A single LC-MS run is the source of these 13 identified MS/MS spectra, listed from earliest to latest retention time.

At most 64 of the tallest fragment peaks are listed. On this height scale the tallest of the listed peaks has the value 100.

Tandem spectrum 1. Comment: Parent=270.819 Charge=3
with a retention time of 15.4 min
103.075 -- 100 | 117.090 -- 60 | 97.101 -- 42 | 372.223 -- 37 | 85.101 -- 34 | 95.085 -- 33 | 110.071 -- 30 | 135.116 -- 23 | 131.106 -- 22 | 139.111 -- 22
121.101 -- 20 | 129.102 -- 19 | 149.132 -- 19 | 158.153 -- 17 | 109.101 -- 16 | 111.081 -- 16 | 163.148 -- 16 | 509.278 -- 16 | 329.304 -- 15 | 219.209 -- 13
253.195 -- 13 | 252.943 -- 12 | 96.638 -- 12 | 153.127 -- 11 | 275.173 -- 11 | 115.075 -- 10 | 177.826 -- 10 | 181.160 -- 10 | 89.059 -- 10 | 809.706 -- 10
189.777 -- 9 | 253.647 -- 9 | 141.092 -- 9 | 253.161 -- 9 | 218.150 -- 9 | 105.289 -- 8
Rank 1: VTTHPGAK [90%]
Formula: C35H59N11O11
Peak annotations: 218.150 y2, 275.173 y3, 372.223 y4, 509.278 y5, 129.102 y1-H2O, 110.071 immonium H

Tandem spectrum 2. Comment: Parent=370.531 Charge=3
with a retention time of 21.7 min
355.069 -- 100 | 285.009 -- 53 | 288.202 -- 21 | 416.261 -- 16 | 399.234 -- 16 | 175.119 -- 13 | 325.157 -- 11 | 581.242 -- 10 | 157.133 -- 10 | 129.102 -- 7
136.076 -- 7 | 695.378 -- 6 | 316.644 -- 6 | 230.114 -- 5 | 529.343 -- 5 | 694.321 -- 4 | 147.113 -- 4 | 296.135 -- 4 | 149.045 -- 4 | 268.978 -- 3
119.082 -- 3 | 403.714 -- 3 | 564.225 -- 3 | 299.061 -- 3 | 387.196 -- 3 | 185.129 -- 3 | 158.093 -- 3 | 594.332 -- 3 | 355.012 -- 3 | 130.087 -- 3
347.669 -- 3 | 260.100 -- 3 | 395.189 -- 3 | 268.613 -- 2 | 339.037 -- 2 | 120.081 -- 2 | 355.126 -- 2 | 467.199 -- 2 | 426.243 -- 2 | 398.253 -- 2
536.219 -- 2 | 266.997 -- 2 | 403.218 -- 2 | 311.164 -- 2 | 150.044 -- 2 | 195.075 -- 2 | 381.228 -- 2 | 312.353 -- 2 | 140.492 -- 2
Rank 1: SAHNGNLQLR [99%]
Formula: C45H76N18O15
Peak annotations: 175.119 y1, 288.202 y2, 416.261 y3, 529.343 y4, 296.135 b3, 467.199 b5, 581.242 b6, 694.321 b7, 347.669 b7++, 158.093 y1-NH3, 398.253 y3-H2O, 399.234 y3-NH3

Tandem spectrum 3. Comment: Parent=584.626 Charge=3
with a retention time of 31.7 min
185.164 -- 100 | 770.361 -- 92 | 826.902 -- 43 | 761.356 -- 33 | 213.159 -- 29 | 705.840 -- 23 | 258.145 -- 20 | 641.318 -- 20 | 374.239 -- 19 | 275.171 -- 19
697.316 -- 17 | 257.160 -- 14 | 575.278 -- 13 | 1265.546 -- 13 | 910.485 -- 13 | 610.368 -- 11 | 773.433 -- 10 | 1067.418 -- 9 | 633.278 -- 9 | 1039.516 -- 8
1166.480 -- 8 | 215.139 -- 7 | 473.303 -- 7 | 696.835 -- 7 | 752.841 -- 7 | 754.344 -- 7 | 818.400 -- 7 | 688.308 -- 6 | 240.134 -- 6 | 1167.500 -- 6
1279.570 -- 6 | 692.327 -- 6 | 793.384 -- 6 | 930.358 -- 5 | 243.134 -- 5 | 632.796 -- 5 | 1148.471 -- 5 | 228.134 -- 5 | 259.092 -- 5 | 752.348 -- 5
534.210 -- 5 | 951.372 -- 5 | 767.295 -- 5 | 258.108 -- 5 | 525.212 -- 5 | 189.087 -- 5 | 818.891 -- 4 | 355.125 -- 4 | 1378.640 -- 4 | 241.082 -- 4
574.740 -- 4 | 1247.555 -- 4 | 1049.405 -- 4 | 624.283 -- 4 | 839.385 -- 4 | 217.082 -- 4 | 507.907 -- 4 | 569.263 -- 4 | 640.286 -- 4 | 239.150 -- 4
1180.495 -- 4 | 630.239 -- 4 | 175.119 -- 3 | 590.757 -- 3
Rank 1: VLEENQEHYHVVQK [99%]
Formula: C77H118N22O25
Peak annotations: 275.171 y2, 374.239 y3, 473.303 y4, 610.368 y5, 773.433 y6, 910.485 y7, 641.318 y10++, 705.840 y11++, 770.361 y12++, 826.902 y13++, 213.159 b2, 1279.570 b10, 640.286 b10++, 1378.640 b11, 257.160 y2-H2O, 258.145 y2-NH3, 696.835 y11-H2O++, 761.356 y12-H2O++, 185.164 a2, 215.139 int. LE-CO, 228.134 int. VQ, 241.082 int. EE-H2O, 243.134 int. LE, 258.108 int. QE, 259.092 int. EE

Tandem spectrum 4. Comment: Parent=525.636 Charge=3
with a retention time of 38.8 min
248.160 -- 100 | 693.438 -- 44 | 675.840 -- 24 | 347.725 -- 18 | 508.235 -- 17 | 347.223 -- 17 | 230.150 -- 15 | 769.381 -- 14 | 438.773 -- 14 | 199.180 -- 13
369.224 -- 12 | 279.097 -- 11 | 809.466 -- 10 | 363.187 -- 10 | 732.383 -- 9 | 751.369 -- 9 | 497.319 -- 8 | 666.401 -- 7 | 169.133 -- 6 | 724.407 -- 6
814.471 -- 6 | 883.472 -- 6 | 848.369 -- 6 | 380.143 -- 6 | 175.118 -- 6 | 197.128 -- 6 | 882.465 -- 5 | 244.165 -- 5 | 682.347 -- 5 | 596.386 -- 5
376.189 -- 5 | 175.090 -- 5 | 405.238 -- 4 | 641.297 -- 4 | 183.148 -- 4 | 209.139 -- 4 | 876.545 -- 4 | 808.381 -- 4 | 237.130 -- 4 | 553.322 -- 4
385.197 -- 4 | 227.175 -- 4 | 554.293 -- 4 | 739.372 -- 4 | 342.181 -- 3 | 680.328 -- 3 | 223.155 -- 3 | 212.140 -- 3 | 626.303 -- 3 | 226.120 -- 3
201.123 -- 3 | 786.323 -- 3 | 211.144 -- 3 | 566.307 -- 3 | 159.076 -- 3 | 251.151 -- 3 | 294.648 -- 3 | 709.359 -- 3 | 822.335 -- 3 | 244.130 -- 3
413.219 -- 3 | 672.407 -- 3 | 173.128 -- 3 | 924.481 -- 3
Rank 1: KGPEAAQSIPVKPPR [99%]
Formula: C70H119N21O20
Peak annotations: 175.118 y1, 369.224 y3, 497.319 y4, 596.386 y5, 693.438 y6, 347.223 y6++, 554.293 b6, 682.347 b7, 769.381 b8, 385.197 b8++, 882.465 b9, 751.369 b8-H2O, 376.189 b8-H2O++, 883.472 b9 iso1

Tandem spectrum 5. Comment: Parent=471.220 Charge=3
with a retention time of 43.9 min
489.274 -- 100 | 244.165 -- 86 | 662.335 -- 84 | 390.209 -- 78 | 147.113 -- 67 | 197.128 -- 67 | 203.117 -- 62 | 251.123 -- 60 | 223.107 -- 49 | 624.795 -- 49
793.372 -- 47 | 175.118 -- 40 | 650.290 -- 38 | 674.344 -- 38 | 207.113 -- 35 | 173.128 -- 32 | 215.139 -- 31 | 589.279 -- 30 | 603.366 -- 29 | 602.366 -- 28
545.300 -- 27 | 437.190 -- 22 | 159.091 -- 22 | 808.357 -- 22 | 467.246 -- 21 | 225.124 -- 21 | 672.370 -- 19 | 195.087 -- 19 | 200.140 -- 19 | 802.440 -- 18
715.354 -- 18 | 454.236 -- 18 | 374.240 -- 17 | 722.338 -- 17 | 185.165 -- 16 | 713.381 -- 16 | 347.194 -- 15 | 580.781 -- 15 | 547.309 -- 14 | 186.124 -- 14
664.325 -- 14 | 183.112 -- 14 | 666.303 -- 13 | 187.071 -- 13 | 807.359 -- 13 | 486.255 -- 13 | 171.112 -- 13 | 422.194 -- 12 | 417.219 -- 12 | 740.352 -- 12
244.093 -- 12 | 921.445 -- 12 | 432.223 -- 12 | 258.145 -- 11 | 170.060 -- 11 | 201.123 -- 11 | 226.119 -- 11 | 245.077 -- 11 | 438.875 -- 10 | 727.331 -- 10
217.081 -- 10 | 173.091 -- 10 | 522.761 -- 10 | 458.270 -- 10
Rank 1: YADEMKEIQER [99%]
Formula: C59H94N16O22S
Peak annotations: 175.118 y1, 432.223 y3, 545.300 y4, 674.344 y5, 802.440 y6, 467.246 y7++, 589.279 y9++, 624.795 y10++, 522.761 y8-H2O++, 207.113 a2
Likely interfering peptide: GHNQPC(cam)LLVGTGR (3+, m/z 470.24): 195.087 b2, 390.209 y4, 437.190 b4, 489.274 y5, 807.359 b7

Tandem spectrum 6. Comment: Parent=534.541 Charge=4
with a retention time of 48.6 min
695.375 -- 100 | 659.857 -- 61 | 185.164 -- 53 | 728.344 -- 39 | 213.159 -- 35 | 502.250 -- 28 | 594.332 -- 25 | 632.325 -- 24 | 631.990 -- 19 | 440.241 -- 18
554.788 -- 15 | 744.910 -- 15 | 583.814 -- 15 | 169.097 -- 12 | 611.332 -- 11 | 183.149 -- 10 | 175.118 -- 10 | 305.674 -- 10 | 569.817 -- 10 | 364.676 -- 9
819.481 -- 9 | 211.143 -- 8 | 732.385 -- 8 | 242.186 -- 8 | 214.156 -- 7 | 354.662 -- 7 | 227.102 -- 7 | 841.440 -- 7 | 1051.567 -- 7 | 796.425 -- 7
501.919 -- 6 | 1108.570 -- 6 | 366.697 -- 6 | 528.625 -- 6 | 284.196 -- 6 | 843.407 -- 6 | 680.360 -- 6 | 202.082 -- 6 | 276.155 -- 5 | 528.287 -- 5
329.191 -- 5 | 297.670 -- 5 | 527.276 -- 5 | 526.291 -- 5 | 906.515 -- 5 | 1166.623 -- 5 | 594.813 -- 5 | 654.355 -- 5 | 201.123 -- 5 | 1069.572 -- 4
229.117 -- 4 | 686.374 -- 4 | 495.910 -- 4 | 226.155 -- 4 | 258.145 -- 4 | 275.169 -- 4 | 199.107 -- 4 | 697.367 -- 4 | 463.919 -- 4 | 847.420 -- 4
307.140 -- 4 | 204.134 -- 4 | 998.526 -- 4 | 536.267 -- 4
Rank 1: LKPAMDKDGKPLLPEPEEK [90%]
Formula: C95H159N23O30S
Peak annotations: 276.155 y2, 502.250 y4, 728.344 y6, 364.676 y6++, 1051.567 y9, 526.291 y9++, 631.990 y17+++, 242.186 b2, 258.145 y2-H2O, 632.325 y17+++ iso1
Likely interfering peptide: IVAPISDSPKPPPQR (3+, m/z 534.64): 175.118 y1, 213.159 b2, 284.196 b3, 594.332 y5, 819.481 y7, 906.515 y8, 1108.570 y10

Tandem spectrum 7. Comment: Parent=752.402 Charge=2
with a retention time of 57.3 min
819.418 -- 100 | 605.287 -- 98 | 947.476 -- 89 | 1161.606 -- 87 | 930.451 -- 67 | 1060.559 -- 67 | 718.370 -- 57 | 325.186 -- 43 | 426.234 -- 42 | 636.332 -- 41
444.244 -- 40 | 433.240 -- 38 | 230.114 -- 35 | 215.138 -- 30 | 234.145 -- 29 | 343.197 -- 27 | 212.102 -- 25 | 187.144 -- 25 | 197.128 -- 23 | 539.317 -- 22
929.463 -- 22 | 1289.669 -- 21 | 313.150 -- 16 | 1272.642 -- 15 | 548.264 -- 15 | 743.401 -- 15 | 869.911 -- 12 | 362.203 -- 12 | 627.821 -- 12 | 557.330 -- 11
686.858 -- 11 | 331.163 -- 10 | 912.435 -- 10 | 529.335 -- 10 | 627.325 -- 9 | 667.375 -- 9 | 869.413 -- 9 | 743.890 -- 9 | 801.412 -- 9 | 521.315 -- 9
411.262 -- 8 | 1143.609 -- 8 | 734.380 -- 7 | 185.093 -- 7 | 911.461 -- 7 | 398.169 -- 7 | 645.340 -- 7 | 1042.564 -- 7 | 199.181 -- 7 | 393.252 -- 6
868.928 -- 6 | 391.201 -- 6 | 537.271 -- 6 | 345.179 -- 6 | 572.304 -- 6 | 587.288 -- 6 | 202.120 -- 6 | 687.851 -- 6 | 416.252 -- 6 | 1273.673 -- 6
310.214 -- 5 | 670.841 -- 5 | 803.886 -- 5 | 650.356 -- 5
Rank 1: LTQTLQTLGDAQSK [99%]
Formula: C63H110N18O24
Peak annotations: 234.145 y2, 362.203 y3, 433.240 y4, 548.264 y5, 605.287 y6, 718.370 y7, 819.418 y8, 947.476 y9, 1060.559 y10, 1161.606 y11, 1289.669 y12, 645.340 y12++, 215.138 b2, 343.197 b3, 444.244 b4, 557.330 b5, 345.179 y3-NH3, 801.412 y8-H2O, 929.463 y9-H2O, 930.451 y9-NH3, 572.304 y11-H2O++, 1272.642 y12-NH3, 636.332 y12-H2O++, 686.858 y13-H2O++, 197.128 b2-H2O, 325.186 b3-H2O, 426.234 b4-H2O, 539.317 b5-H2O, 667.375 b6-H2O, 187.144 a2, 416.252 a4, 529.335 a5, 743.401 p-H2O++, 743.890 p-NH3++, 202.120 int. TQ-CO, 212.102 int. TQ-H2O, 230.114 int. TQ, 313.150 int. TQT-H2O, 331.163 int. TQT

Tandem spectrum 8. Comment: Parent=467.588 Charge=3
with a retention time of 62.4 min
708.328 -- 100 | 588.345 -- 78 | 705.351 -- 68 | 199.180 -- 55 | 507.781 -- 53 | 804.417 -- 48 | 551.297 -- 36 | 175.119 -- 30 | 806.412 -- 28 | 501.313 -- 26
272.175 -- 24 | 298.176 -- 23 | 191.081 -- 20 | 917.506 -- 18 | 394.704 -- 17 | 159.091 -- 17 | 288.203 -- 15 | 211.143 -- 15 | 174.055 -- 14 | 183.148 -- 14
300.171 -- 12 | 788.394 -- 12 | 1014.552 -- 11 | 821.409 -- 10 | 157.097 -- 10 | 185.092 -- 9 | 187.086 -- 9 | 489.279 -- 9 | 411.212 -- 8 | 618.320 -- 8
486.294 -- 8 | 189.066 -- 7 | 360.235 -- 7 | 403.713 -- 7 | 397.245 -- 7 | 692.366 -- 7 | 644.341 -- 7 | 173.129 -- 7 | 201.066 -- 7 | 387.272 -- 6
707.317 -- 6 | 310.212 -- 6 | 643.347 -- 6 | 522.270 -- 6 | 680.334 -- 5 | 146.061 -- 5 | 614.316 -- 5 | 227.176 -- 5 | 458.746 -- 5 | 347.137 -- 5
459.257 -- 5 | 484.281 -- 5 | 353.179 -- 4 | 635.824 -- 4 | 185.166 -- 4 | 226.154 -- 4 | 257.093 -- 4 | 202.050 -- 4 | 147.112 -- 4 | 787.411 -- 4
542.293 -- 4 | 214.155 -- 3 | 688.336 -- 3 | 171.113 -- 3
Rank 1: IWSPLVSEEGKR [99%]
Formula: C63H101N17O19
Peak annotations: 175.119 y1, 360.235 y3, 489.279 y4, 618.320 y5, 705.351 y6, 353.179 y6++, 804.417 y7, 917.506 y8, 459.257 y8++, 1014.552 y9, 507.781 y9++, 551.297 y10++, 644.341 y11++, 300.171 b2, 542.293 y10-H2O++, 635.824 y11-NH3++, 272.175 a2, 298.176 int. SPL, 310.212 int. PLV, 397.245 int. SPLV, 159.091 immonium W

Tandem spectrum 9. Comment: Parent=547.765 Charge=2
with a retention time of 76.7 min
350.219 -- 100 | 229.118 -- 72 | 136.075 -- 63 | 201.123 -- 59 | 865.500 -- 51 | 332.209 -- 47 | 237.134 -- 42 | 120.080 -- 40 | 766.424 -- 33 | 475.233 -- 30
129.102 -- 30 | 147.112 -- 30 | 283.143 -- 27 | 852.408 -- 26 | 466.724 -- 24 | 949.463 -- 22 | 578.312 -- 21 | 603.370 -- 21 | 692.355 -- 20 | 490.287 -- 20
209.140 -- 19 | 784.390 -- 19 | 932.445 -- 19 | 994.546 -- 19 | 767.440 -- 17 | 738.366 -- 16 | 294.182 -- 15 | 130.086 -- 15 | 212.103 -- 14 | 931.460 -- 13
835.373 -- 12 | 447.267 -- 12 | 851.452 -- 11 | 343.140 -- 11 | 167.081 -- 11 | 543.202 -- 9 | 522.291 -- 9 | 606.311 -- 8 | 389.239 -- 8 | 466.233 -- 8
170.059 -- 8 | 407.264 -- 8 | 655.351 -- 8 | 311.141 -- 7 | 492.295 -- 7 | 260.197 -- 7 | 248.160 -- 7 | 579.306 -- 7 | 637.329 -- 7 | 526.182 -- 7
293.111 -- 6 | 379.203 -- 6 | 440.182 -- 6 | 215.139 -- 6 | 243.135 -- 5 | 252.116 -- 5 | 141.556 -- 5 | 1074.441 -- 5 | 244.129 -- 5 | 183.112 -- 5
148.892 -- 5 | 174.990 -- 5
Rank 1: YFEYIMTK [99%]
Formula: C53H75N9O14S
Peak annotations: 147.112 y1, 248.160 y2, 379.203 y3, 492.295 y4, 655.351 y5, 784.390 y6, 931.460 y7, 466.233 y7++, 311.141 b2, 440.182 b3, 129.102 y1-H2O, 130.086 y1-NH3, 637.329 y5-H2O, 283.143 a2, 120.080 immonium F, 136.075 immonium Y
Likely interfering peptide: HVIPMNPNTDDLFK (3+, m/z 547.61): 237.134 b2, 294.182 y2, 350.219 b3, 407.264 y3, 522.291 y4, 578.312 b5, 692.355 b6, 738.366 y6, 852.408 y7, 949.463 y8

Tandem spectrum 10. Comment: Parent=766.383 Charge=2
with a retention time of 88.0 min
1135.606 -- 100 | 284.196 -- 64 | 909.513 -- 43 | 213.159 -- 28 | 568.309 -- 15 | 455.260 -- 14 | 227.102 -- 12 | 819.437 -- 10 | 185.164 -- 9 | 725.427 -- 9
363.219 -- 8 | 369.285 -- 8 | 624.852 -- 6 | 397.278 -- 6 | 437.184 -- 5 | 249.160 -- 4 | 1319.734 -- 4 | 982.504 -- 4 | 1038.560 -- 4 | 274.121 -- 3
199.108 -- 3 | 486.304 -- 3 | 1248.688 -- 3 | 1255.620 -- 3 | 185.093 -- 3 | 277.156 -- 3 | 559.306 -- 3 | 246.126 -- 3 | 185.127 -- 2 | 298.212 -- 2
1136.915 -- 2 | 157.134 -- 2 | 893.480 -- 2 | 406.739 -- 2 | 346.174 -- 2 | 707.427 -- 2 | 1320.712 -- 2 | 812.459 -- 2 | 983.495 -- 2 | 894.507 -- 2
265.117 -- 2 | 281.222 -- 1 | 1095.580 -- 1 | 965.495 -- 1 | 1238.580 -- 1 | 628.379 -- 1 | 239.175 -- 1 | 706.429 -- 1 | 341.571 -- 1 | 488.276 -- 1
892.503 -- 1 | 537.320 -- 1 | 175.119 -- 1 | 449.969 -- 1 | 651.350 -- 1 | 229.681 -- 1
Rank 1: YIC(cam)IYPAYLNNK [90%]
Formula: C72H106N16O19S
Peak annotations: 488.276 y4, 651.350 y5, 819.437 y7, 982.504 y8, 1095.580 y9, 1255.620 y10, 277.156 b2, 437.184 b3, 1238.580 y10-NH3, 249.160 a2
Likely interfering peptide: VLALPEPSPAAPTLR (2+, m/z 766.44): 175.119 y1, 213.159 b2, 284.196 b3, 486.304 y4, 628.379 y6, 812.459 y8, 909.513 y9, 1038.560 y10, 1135.606 y11, 1319.734 y13

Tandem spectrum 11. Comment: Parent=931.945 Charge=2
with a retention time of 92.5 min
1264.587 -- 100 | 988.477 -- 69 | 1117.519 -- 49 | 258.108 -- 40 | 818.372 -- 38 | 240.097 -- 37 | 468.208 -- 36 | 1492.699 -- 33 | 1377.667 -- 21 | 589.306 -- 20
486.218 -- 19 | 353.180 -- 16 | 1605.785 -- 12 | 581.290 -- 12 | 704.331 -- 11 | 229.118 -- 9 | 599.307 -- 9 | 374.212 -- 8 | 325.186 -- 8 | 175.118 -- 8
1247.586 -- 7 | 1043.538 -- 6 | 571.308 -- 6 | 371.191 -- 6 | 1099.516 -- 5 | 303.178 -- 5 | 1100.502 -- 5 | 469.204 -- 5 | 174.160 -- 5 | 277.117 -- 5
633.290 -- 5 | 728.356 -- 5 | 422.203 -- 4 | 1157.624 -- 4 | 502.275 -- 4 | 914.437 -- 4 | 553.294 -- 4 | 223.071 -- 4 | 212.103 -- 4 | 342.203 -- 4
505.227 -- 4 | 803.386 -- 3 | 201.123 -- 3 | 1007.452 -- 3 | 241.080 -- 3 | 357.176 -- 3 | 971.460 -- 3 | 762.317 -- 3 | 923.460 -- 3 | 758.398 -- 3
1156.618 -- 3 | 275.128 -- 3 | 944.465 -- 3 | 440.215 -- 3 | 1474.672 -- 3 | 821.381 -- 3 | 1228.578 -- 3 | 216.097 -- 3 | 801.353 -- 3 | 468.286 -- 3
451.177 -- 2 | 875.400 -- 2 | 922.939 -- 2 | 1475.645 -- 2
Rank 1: EQIDIFEGINDSQAQR [99%]
Formula: C78H123N23O30
Peak annotations: 175.118 y1, 303.178 y2, 374.212 y3, 502.275 y4, 589.306 y5, 704.331 y6, 818.372 y7, 988.477 y9, 1117.519 y10, 1264.587 y11, 1377.667 y12, 1492.699 y13, 1605.785 y14, 258.108 b2, 371.191 b3, 486.218 b4, 599.307 b5, 801.353 y7-NH3, 971.460 y9-NH3, 1099.516 y10-H2O, 1100.502 y10-NH3, 240.097 b2-H2O, 241.080 b2-NH3, 353.180 b3-H2O, 468.208 b4-H2O, 581.290 b5-H2O, 728.356 b6-H2O, 571.308 a5, 922.939 p-H2O++, 201.123 int. ID-CO, 216.097 int. SQ, 229.118 int. ID, 277.117 int. FE, 342.203 int. IDI, 357.176 int. QID, 505.227 int. DIFE

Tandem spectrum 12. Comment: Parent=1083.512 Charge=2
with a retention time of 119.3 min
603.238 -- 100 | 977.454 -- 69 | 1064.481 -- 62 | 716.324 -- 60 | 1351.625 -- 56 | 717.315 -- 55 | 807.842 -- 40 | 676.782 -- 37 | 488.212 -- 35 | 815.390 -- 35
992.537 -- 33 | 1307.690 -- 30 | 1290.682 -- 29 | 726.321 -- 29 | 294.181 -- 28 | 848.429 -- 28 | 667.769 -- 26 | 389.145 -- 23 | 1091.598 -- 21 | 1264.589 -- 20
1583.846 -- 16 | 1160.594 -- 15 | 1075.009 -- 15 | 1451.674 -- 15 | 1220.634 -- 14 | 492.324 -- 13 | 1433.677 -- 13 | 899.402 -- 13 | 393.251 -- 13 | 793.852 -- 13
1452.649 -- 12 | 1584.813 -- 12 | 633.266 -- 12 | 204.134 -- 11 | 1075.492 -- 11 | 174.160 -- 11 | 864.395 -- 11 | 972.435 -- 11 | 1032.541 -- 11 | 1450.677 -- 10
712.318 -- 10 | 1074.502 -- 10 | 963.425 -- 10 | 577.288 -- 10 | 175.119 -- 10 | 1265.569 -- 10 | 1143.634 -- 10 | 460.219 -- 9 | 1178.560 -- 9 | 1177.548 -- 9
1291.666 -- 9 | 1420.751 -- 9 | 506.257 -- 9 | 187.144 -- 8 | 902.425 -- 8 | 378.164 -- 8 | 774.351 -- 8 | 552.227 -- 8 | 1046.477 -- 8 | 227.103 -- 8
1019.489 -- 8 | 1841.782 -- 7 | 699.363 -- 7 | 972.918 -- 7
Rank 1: (pyro)-QNYVDLVSSLSPSSEASSQGK [99%]
Formula: C91H144N24O37
Peak annotations: 204.134 y2, 506.257 y5, 577.288 y6, 977.454 y10, 1064.481 y11, 1177.548 y12, 1264.589 y13, 1351.625 y14, 1450.677 y15, 389.145 b3, 488.212 b4, 603.238 b5, 716.324 b6, 815.390 b7, 902.425 b8, 1046.477 y11-H2O, 1433.677 y15-NH3, 1019.489 y20-NH3++, 972.435 b9-NH3, 460.219 a4, 1074.502 p-H2O++, 1075.009 p-NH3++, 378.164 int. YVD, 1178.560 y12 iso1, 1451.674 y15 iso1

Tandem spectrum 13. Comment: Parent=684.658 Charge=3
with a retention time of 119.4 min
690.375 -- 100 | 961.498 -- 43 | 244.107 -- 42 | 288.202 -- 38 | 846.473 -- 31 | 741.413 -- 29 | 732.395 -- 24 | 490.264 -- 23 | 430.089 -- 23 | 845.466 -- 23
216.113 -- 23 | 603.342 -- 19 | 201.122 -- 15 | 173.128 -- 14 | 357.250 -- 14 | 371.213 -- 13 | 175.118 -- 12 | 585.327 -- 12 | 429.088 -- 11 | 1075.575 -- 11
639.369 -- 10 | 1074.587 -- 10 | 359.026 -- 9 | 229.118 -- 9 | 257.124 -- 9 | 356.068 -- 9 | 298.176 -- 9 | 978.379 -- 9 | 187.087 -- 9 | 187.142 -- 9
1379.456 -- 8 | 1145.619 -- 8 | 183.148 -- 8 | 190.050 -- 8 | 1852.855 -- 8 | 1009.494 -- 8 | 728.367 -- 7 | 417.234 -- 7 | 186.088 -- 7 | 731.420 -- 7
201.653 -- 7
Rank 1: GWFDSEGQALDGVSISDLR [99%]
Formula: C89H134N24O32
Peak annotations: 175.118 y1, 288.202 y2, 490.264 y4, 603.342 y5, 690.375 y6, 846.473 y8, 961.498 y9, 1074.587 y10, 1145.619 y11, 244.107 b2, 978.379 b9, 585.327 y5-H2O, 216.113 a2, 173.128 int. SI-CO, 186.088 int. GQ, 201.122 int. SI, 229.118 int. LD, 257.124 int. GQA

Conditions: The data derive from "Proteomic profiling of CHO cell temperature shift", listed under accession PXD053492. The biological material was derived from Cricetulus griseus. Experimental condition: strain: CHO-K1 (monoclonal antibody producing); material: cells; medium: SFM-II; treatment: temperature shift to 31 °C. The proteins were cleaved with trypsin. Fragmentation: HCD; instrument: Orbitrap Eclipse.